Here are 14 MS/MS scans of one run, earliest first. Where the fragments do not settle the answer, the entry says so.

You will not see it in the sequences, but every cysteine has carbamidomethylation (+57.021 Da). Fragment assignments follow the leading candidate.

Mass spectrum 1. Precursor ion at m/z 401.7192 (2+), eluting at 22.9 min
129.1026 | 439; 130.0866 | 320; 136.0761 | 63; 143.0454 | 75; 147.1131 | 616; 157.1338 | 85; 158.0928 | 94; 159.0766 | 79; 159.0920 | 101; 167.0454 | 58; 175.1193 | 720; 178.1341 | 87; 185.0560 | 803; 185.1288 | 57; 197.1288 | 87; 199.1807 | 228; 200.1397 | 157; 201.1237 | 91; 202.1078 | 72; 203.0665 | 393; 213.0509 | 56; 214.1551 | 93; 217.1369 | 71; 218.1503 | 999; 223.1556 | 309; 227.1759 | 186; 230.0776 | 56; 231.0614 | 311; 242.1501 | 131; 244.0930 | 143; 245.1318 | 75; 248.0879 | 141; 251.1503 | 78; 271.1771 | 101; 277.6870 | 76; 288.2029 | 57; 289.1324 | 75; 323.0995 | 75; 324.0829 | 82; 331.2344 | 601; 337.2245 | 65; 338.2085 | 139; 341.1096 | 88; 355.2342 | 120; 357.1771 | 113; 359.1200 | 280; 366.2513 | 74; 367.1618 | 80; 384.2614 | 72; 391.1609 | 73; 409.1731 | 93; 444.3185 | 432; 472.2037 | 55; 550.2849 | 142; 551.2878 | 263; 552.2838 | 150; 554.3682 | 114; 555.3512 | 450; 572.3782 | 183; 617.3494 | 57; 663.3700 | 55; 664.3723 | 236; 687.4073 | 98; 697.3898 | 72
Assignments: 147.1131 = y1; 218.1503 = y2; 331.2344 = y3; 444.3185 = y4; 572.3782 = y5; 687.4073 = y6; 231.0614 = b2; 359.1200 = b3; 472.2037 = b4; 129.1026 = y1-H2O; 130.0866 = y1-NH3; 200.1397 = y2-H2O; 201.1237 = y2-NH3; 555.3512 = y5-NH3; 213.0509 = b2-H2O; 341.1096 = b3-H2O; 203.0665 = a2; 157.1338 = int(LA-CO); 185.1288 = int(LA); 199.1807 = int(LL-CO); 214.1551 = int(QL-CO); 227.1759 = int(LL); 242.1501 = int(QL); 244.0930 = int(DQ); 355.2342 = int(QLL); 357.1771 = int(DQL)
Peptide candidates:
* DDQLLAK, high, 99%
Molecular formula: C34H59N9O13

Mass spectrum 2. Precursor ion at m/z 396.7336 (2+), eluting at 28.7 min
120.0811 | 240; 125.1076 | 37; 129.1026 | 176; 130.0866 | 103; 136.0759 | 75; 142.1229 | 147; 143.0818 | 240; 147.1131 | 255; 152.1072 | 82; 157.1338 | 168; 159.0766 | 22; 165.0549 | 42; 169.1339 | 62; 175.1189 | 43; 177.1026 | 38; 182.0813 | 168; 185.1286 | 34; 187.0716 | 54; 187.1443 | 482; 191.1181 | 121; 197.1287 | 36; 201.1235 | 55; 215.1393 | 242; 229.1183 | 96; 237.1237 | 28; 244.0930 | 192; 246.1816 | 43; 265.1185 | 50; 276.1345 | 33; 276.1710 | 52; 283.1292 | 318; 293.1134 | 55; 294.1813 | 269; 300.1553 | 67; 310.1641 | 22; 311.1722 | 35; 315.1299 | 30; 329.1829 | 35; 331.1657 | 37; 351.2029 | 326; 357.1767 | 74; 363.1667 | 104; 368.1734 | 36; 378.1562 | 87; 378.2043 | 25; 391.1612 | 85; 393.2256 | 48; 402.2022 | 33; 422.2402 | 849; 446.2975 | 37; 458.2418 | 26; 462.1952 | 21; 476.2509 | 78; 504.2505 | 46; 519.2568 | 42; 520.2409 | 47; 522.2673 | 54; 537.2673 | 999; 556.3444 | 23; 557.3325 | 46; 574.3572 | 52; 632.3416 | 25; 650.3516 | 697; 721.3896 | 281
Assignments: 147.1131 = y1; 246.1816 = y2; 446.2975 = y4; 574.3572 = y5; 129.1026 = y1-H2O; 130.0866 = y1-NH3; 215.1393 = y4-NH3++; 556.3444 = y5-H2O; 557.3325 = y5-NH3; 191.1181 = a2; 120.0811 = F immonium
Peptide candidates:
* AFQSIVK, fairly high, 90%
Molecular formula: C37H61N9O10; Protein match: Uncharacterized protein (Moth_2320, Q2RG32); Residues: 9-15
Probably mixed in: AAIDAGFK (2+), giving 143.0818 = b2; 294.1813 = y2; 351.2029 = y3; 422.2402 = y4; 537.2673 = y5; 650.3516 = y6; 721.3896 = y7

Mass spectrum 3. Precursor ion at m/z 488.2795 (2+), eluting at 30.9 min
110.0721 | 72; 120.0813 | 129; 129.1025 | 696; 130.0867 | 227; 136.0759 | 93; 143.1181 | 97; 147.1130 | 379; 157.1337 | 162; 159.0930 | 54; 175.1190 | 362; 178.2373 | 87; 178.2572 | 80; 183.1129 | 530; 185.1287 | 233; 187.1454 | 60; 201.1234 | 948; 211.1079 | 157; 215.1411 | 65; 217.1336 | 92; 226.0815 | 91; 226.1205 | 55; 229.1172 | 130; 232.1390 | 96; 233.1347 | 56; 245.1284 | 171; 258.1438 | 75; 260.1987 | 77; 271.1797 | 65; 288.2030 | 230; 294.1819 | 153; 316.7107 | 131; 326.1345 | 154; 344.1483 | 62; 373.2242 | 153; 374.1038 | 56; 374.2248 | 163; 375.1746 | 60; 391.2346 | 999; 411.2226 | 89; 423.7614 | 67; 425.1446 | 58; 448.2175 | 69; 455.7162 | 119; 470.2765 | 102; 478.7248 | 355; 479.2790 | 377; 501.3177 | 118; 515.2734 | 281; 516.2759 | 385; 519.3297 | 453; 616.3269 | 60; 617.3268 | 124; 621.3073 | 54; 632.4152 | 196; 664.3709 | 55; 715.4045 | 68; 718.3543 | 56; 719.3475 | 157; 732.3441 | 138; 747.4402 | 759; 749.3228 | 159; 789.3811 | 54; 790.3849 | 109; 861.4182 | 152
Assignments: 147.1130 = y1; 294.1819 = y2; 391.2346 = y3; 519.3297 = y4; 632.4152 = y5; 316.7107 = y5++; 747.4402 = y6; 374.2248 = y6++; 423.7614 = y7++; 229.1172 = b2; 344.1483 = b3; 129.1025 = y1-H2O; 130.0867 = y1-NH3; 373.2242 = y3-H2O; 501.3177 = y4-H2O; 211.1079 = b2-H2O; 326.1345 = b3-H2O; 664.3709 = b6-H2O; 201.1234 = a2; 479.2790 = precursor-H2O++; 217.1336 = int(PF-CO); 245.1284 = int(PF); 120.0813 = F immonium
Peptide candidates:
* EVDIKPFK, high, 99%
Molecular formula: C46H74N10O13

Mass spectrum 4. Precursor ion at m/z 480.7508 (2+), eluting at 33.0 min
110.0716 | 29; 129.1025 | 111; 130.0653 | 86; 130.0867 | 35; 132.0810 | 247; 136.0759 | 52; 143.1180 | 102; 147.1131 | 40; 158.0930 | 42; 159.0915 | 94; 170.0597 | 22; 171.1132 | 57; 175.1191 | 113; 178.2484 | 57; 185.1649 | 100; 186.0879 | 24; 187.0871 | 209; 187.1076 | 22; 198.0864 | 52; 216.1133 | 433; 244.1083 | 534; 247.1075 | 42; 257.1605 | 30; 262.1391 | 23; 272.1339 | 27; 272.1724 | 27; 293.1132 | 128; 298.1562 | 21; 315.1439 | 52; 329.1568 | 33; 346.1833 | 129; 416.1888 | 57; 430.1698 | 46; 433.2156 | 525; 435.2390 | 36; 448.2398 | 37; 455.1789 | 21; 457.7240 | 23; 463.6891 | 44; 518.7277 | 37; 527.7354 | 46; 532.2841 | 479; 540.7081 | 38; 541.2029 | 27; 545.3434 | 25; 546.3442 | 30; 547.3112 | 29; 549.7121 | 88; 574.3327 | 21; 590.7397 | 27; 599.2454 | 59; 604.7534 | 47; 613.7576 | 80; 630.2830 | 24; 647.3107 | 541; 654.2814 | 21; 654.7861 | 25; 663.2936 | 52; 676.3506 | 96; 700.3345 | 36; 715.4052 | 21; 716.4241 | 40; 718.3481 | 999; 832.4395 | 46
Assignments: 147.1131 = y1; 262.1391 = y2; 448.2398 = y4; 547.3112 = y5; 676.3506 = y6; 832.4395 = y8; 186.0879 = b3; 129.1025 = y1-H2O; 130.0867 = y1-NH3; 158.0930 = a3
Peptide candidates:
* GAGVEVSVDK, fairly high, 90%
Molecular formula: C40H69N11O16; Protein match: Copper amine oxidase-like protein (Moth_2343, Q2RG10); Residues: 168-177
Probably mixed in: GWADVSGGGR (2+), giving 175.1191 = y1; 244.1083 = b2; 315.1439 = b3; 346.1833 = y4; 430.1698 = b4; 433.2156 = y5; 532.2841 = y6; 647.3107 = y7; 718.3481 = y8

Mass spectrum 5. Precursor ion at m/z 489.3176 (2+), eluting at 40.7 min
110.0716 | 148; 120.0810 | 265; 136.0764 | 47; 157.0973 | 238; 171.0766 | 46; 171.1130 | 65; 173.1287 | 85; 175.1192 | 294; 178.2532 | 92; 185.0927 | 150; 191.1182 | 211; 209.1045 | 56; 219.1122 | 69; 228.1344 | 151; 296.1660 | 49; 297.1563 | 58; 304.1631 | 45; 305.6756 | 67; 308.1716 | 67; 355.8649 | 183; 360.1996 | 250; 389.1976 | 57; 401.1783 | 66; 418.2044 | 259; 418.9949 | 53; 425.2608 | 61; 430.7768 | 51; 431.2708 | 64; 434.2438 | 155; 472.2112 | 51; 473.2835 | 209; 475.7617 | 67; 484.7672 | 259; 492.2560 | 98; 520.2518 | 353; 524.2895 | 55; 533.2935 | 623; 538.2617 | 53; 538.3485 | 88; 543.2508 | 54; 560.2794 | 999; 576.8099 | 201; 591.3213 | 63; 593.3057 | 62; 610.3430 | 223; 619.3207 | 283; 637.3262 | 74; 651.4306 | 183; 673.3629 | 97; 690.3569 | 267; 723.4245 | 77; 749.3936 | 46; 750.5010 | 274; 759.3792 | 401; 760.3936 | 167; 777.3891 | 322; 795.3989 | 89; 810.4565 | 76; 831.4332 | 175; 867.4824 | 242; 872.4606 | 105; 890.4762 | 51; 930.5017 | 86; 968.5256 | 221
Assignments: 175.1192 = y1; 425.2608 = y3; 538.3485 = y4; 651.4306 = y5; 750.5010 = y6; 228.1344 = b2; 431.2708 = y7-NH3++; 110.0716 = H immonium
Peptide candidates:
* VQVLLHLR, fairly high, 90%
Molecular formula: C45H80N14O10
Probably mixed in: ESIAHVASIAANER (3+), giving 304.1631 = y2; 418.2044 = y3; 538.2617 = b5; 560.2794 = y5; 673.3629 = y6; 760.3936 = y7; 795.3989 = b8; 831.4332 = y8; 930.5017 = y9

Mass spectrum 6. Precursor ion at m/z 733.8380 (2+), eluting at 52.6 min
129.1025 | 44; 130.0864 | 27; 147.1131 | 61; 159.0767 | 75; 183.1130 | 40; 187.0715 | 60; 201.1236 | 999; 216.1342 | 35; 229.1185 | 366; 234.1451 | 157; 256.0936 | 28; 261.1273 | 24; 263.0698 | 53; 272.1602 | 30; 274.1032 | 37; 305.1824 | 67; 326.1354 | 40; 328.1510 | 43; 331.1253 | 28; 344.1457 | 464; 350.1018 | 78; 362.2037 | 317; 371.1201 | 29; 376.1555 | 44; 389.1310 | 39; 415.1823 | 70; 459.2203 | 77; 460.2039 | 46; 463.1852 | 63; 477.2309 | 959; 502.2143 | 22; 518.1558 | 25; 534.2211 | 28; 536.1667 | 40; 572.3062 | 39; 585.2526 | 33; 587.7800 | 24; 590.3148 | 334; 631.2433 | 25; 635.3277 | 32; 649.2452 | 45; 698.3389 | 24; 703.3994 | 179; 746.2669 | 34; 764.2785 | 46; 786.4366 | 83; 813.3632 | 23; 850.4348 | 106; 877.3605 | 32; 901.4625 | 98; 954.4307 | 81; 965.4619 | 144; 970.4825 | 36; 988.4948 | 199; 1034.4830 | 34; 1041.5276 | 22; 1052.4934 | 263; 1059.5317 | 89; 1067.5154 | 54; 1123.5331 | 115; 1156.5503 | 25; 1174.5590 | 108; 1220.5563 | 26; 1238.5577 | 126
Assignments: 147.1131 = y1; 234.1451 = y2; 305.1824 = y3; 362.2037 = y4; 477.2309 = y5; 590.3148 = y6; 703.3994 = y7; 850.4348 = y8; 965.4619 = y9; 1052.4934 = y10; 1123.5331 = y11; 1238.5577 = y12; 229.1185 = b2; 344.1457 = b3; 415.1823 = b4; 502.2143 = b5; 764.2785 = b7; 877.3605 = b8; 129.1025 = y1-H2O; 130.0864 = y1-NH3; 216.1342 = y2-H2O; 459.2203 = y5-H2O; 460.2039 = y5-NH3; 572.3062 = y6-H2O; 786.4366 = y8-CH4SO; 901.4625 = y9-CH4SO; 988.4948 = y10-CH4SO; 1034.4830 = y10-H2O; 1059.5317 = y11-CH4SO; 1174.5590 = y12-CH4SO; 1220.5563 = y12-H2O; 326.1354 = b3-H2O; 746.2669 = b7-H2O; 813.3632 = b8-CH4SO; 201.1236 = a2; 159.0767 = int(AS); 187.0715 = int(DA); 256.0936 = int(DAS-H2O); 261.1273 = int(M[Oxidation]L); 263.0698 = int(DM[Oxidation]); 274.1032 = int(DAS); 331.1253 = int(DGAS); 350.1018 = int(SDM[Oxidation]); 376.1555 = int(DM[Oxidation]L); 389.1310 = int(DASD); 463.1852 = int(SDM[Oxidation]L)
Peptide candidates:
* DLDASDM[Oxidation]LIDGASK, high, 99%
Molecular formula: C59H99N15O26S; Protein match: Copper amine oxidase-like protein (Moth_2343, Q2RG10); Residues: 493-506

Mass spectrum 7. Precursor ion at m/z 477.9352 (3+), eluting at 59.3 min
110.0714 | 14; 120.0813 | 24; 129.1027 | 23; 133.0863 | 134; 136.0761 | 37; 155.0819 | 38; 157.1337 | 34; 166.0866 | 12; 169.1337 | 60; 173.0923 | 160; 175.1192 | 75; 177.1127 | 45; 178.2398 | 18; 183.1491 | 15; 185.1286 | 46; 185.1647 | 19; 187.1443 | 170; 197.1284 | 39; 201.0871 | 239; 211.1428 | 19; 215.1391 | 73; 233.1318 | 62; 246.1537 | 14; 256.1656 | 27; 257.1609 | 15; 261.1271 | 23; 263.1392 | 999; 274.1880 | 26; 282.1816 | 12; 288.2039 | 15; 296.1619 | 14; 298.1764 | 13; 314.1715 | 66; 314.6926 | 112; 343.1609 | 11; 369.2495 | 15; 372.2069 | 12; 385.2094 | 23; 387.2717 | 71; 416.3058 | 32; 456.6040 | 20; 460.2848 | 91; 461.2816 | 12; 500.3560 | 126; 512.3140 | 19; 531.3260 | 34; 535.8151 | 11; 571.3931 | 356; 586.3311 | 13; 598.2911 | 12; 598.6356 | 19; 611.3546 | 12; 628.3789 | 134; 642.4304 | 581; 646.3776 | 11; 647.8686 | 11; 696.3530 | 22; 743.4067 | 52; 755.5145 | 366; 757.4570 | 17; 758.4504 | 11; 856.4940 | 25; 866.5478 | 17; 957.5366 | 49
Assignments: 175.1192 = y1; 288.2039 = y2; 531.3260 = y4; 628.3789 = y5; 314.6926 = y5++; 743.4067 = y6; 372.2069 = y6++; 856.4940 = y7; 957.5366 = y8; 535.8151 = y9++; 261.1271 = b2; 257.1609 = y4-H2O++; 611.3546 = y5-NH3; 197.1284 = b2-CH4SO; 298.1764 = b3-CH4SO; 233.1318 = a2; 456.6040 = precursor-CH4SO+++
Peptide candidates:
* M[Oxidation]LTITIDPDKIR, fairly high, 90%
Molecular formula: C62H110N16O20S
Probably mixed in: AEIAAILVR (2+), giving 201.0871 = b2; 274.1880 = y2; 314.1715 = b3; 385.2094 = b4; 387.2717 = y3; 500.3560 = y4; 571.3931 = y5; 642.4304 = y6; 755.5145 = y7

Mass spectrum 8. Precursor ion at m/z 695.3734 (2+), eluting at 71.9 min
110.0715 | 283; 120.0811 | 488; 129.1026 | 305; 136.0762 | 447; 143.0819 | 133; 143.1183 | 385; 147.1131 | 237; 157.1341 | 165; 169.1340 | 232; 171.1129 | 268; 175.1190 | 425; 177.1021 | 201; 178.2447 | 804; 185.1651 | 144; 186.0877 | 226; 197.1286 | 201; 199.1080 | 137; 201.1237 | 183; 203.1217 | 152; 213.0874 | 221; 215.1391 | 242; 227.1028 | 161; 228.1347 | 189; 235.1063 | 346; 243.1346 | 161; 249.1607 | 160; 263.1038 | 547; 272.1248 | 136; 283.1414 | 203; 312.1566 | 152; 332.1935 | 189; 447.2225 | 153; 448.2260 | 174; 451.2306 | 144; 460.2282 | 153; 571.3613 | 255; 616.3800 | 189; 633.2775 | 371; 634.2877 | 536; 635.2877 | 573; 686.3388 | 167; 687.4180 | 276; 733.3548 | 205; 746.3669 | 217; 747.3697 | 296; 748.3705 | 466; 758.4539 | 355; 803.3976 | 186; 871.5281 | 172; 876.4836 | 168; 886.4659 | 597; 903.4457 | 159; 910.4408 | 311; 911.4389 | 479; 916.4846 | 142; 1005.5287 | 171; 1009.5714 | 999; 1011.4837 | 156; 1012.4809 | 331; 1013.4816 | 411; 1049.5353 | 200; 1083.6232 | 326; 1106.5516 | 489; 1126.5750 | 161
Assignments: 147.1131 = y1; 876.4836 = y8; 1005.5287 = y9; 143.0819 = b2; 272.1248 = b3; 129.1026 = y1-H2O; 201.1237 = y2-NH3
Peptide candidates:
* AAELEADVILM[Oxidation]AK, low, 45%
* AAEIEADVILM[Oxidation]AK, low, 45%
Probably mixed in: GFTPDIAAGTAVIR (2+), giving 175.1190 = y1; 616.3800 = y6; 687.4180 = y7; 758.4539 = y8; 1083.6232 = y11

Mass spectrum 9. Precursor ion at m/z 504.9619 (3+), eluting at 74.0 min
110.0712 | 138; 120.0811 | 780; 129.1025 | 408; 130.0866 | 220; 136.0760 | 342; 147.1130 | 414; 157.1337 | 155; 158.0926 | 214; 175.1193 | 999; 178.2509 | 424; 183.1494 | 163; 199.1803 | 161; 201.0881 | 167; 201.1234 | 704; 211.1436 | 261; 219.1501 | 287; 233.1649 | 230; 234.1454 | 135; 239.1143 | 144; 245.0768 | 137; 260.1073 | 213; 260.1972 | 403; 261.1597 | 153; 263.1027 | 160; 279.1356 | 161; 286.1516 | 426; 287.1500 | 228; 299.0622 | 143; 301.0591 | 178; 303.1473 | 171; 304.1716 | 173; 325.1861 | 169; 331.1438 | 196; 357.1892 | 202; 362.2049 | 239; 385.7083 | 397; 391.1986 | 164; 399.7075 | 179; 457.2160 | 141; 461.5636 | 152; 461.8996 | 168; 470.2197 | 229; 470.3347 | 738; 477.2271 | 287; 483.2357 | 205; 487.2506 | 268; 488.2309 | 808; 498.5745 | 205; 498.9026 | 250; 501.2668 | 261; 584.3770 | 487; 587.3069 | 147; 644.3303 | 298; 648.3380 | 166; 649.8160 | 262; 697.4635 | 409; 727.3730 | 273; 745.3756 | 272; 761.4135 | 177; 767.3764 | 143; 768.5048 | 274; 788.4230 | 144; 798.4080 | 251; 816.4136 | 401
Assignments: 147.1130 = y1; 260.1972 = y2; 470.3347 = y4; 584.3770 = y5; 697.4635 = y6; 768.5048 = y7; 304.1716 = b2; 587.3069 = b4; 644.3303 = b5; 745.3756 = b6; 816.4136 = b7; 129.1025 = y1-H2O; 130.0866 = y1-NH3; 287.1500 = b2-NH3; 727.3730 = b6-H2O; 798.4080 = b7-H2O; 399.7075 = b7-H2O++; 788.4230 = a7; 325.1861 = int(LNP); 120.0811 = F immonium
Peptide candidates:
* FRPWGTALNPIIK, high, 99%
Molecular formula: C73H113N19O16

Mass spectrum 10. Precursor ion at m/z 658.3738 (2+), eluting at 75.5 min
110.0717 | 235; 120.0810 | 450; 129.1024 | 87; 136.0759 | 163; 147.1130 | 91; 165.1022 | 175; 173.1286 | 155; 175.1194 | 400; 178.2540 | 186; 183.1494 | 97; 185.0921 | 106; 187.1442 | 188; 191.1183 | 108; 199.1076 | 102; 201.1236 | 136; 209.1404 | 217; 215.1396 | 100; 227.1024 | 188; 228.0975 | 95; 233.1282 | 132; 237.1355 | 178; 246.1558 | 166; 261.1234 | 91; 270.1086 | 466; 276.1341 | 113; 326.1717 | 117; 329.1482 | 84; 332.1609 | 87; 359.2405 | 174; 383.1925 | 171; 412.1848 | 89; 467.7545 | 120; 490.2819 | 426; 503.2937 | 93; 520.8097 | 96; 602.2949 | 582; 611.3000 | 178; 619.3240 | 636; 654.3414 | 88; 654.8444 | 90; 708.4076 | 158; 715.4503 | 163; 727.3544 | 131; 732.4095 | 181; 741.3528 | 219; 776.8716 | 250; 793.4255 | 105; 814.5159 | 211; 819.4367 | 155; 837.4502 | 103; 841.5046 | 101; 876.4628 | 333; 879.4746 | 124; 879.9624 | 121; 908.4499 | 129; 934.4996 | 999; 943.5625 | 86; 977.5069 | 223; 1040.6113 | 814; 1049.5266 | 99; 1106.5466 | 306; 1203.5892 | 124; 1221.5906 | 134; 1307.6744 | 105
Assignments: 175.1194 = y1; 503.2937 = y4; 715.4503 = y6; 814.5159 = y7; 943.5625 = y8; 1040.6113 = y9; 520.8097 = y9++; 276.1341 = b2; 120.0810 = F immonium
Peptide candidates:
* FQPEVLVSLQR, high, 99%
Molecular formula: C60H98N16O17; Protein match: Selenocysteine-specific elongation factor (selB, Q46455); Residues: 363-373
Probably mixed in: LPGDPEGYLLSR (2+), giving 383.1925 = b4; 708.4076 = y6; 837.4502 = y7; 934.4996 = y8; 1049.5266 = y9; 1106.5466 = y10

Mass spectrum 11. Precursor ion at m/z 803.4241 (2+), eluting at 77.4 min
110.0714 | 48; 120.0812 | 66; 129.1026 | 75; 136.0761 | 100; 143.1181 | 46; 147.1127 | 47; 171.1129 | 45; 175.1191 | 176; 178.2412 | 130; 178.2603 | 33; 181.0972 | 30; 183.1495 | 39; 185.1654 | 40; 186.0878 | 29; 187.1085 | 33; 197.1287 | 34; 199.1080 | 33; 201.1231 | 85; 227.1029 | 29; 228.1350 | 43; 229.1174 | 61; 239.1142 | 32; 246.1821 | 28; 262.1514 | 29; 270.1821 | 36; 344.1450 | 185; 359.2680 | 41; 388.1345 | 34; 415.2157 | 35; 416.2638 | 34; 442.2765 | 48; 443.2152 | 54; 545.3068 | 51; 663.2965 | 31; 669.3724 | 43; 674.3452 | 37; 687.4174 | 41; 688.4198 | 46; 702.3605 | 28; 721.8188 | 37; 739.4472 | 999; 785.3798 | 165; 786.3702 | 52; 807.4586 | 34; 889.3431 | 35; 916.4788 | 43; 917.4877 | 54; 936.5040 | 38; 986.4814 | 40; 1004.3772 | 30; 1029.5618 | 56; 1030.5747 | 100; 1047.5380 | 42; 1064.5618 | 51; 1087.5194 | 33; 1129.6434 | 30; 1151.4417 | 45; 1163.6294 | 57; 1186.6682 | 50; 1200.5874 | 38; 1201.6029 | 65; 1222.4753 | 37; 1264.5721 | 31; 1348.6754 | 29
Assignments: 147.1127 = y1; 246.1821 = y2; 359.2680 = y3; 807.4586 = y7; 936.5040 = y8; 1064.5618 = y9; 1163.6294 = y10; 229.1174 = b2; 344.1450 = b3; 443.2152 = b4; 129.1026 = y1-H2O; 1047.5380 = y9-NH3; 201.1231 = a2; 415.2157 = a4; 136.0761 = Y immonium
Peptide candidates:
* VEDVVQEGDYILVK, high, 99%
Molecular formula: C72H116N16O25

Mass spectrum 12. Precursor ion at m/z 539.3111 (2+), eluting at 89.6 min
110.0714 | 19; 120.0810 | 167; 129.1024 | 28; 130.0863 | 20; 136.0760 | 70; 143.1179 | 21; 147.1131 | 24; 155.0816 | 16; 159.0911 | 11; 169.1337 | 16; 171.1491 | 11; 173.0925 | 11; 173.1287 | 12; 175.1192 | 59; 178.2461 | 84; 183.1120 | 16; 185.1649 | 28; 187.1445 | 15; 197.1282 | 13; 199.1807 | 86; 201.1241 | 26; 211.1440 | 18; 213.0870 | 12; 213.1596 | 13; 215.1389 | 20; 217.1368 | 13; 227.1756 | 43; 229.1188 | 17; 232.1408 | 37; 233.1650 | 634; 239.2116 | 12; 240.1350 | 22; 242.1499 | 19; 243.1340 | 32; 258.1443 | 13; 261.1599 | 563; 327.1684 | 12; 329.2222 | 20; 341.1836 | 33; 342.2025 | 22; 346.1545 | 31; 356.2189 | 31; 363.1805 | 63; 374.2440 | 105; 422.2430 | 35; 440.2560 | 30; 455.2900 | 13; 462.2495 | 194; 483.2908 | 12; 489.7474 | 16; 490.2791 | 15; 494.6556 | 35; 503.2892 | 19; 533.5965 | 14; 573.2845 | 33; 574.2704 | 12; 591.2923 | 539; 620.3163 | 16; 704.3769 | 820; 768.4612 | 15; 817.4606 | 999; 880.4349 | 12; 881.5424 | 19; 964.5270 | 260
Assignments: 175.1192 = y1; 232.1408 = y2; 363.1805 = y3; 462.2495 = y4; 591.2923 = y5; 704.3769 = y6; 817.4606 = y7; 964.5270 = y8; 261.1599 = b2; 374.2440 = b3; 346.1545 = y3-NH3; 573.2845 = y5-H2O; 574.2704 = y5-NH3; 233.1650 = a2; 199.1807 = int(II-CO); 201.1241 = int(EV-CO); 215.1389 = int(IE-CO); 227.1756 = int(II); 229.1188 = int(EV); 243.1340 = int(IE); 342.2025 = int(IEV); 356.2189 = int(IIE); 455.2900 = int(IIEV); 503.2892 = int(FIIE); 120.0810 = F immonium
Peptide candidates:
* IFIIEVMGR, high, 99%
Molecular formula: C50H84N12O12S

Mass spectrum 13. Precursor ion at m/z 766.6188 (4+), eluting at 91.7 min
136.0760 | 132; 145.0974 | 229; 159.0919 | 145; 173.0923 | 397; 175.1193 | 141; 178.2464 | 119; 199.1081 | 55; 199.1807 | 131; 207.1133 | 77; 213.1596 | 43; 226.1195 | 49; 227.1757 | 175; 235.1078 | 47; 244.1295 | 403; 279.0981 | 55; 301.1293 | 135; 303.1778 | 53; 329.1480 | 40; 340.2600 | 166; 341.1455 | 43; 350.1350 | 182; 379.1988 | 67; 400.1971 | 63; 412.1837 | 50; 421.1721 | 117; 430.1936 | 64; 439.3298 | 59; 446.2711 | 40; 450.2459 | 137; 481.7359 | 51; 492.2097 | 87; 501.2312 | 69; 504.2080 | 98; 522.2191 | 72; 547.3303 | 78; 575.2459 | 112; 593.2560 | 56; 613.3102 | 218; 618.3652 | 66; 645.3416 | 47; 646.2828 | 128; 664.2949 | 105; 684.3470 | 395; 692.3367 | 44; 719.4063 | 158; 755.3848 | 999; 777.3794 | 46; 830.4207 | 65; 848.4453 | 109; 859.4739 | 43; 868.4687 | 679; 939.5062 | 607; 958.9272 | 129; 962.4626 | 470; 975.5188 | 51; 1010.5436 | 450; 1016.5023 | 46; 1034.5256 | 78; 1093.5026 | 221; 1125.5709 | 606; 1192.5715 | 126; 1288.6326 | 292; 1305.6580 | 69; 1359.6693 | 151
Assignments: 175.1193 = y1; 446.2711 = y4; 547.3303 = y5; 618.3652 = y6; 719.4063 = y7; 848.4453 = y8; 1034.5256 = y9; 301.1293 = b2; 400.1971 = b3; 692.3367 = b12++; 958.9272 = b17++; 1016.5023 = y9-H2O; 136.0760 = Y immonium; 159.0919 = W immonium
Peptide candidates:
* YHVELSTRPDNAMGSEEIWETATSALR, fairly high, 90%
Molecular formula: C131H203N37O46S
Probably mixed in: LILVMPETMSIER (2+), giving 227.1757 = b2; 340.2600 = b3; 439.3298 = b4; 962.4626 = y8; 1093.5026 = y9; 1192.5715 = y10; 1305.6580 = y11

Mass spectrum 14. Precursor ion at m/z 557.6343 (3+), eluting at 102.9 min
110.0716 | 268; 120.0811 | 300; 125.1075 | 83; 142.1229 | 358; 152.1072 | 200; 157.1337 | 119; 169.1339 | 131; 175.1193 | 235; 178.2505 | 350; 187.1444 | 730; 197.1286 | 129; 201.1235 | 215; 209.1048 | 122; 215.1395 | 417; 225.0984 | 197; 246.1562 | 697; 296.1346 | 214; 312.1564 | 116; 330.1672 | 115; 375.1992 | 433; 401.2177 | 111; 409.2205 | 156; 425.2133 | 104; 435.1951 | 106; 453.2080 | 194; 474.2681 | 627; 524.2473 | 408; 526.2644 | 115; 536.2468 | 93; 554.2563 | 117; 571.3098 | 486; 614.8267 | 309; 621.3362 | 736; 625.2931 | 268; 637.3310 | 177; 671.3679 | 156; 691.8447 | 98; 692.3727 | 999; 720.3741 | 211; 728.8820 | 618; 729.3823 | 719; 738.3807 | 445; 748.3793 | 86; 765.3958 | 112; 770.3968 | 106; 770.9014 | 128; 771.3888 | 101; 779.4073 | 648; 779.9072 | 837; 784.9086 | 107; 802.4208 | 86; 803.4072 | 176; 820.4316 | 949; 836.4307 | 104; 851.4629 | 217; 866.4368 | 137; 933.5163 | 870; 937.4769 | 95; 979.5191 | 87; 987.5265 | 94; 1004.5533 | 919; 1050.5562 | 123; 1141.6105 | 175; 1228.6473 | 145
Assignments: 175.1193 = y1; 246.1562 = y2; 375.1992 = y3; 474.2681 = y4; 621.3362 = y5; 692.3727 = y6; 820.4316 = y7; 933.5163 = y8; 1004.5533 = y9; 1141.6105 = y10; 571.3098 = y10++; 1228.6473 = y11; 614.8267 = y11++; 671.3679 = y12++; 728.8820 = y13++; 779.4073 = y14++; 215.1395 = b2; 330.1672 = b3; 738.3807 = b7; 851.4629 = b8; 979.5191 = b9; 1050.5562 = b10; 802.4208 = y7-H2O; 803.4072 = y7-NH3; 987.5265 = y9-NH3; 770.3968 = y14-H2O++; 197.1286 = b2-H2O; 312.1564 = b3-H2O; 720.3741 = b7-H2O; 187.1444 = a2; 201.1235 = int(IS); 209.1048 = int(HA); 225.0984 = int(SH); 296.1346 = int(SHA); 409.2205 = int(ISHA); 453.2080 = int(DISH); 110.0716 = H immonium; 120.0811 = F immonium; 729.3823 = y13++ M+1; 770.9014 = y14-H2O++ M+1; 779.9072 = y14++ M+1
Peptide candidates:
* LTDISHAIQAFVEAR, high, 99%
Molecular formula: C74H119N21O23

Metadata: The biological source of the sample is Moorella thermoacetica ATCC 39073. Sample details: strain: ATCC 39073. The protease here was trypsin. Precursors were fragmented using HCD; instrument: Orbitrap Fusion Lumos.